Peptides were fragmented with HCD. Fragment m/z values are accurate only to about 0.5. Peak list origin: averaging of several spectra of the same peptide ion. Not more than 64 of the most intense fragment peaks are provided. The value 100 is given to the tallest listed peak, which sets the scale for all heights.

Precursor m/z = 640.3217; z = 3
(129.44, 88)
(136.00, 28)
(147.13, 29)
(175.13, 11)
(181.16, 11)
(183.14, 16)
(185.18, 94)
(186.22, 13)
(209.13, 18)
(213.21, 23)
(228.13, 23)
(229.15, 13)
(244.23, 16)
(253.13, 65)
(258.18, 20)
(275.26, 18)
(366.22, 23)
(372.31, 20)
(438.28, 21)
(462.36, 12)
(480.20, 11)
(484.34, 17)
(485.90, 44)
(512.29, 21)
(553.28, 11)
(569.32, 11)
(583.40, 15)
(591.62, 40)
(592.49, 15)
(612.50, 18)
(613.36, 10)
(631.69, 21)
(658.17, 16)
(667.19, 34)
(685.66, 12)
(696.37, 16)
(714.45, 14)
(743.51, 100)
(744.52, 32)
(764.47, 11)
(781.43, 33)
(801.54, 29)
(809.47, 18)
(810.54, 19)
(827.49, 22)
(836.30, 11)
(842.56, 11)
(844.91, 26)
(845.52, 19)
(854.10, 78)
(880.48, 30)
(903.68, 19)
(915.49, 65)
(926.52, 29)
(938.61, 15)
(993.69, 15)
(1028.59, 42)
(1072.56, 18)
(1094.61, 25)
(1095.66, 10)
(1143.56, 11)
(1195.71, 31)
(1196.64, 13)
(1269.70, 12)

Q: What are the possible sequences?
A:
  IVSASEHTTLVNNDYQK (confidence 0.99)

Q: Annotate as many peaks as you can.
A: 147.13 [y1] | 275.26 [y2] | 438.28 [y3] | 553.28 [y4] | 781.43 [y6] | 880.48 [y7] | 993.69 [y8] | 1094.61 [y9] | 1195.71 [y10] | 667.19 [y11^2] | 810.54 [y14^2] | 854.10 [y15^2] | 903.68 [y16^2] | 213.21 [b2] | 926.52 [b9] | 258.18 [y2-NH3] | 569.32 [b6-H2O] | 185.18 [a2] | 136.00 [immonium Y] | 1095.66 [y9 13C] | 1196.64 [y10 13C]

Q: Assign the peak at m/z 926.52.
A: The peak at m/z 926.52 is the ion b9, which here means the first 9 residues (IVSASEHTT), charge 1+.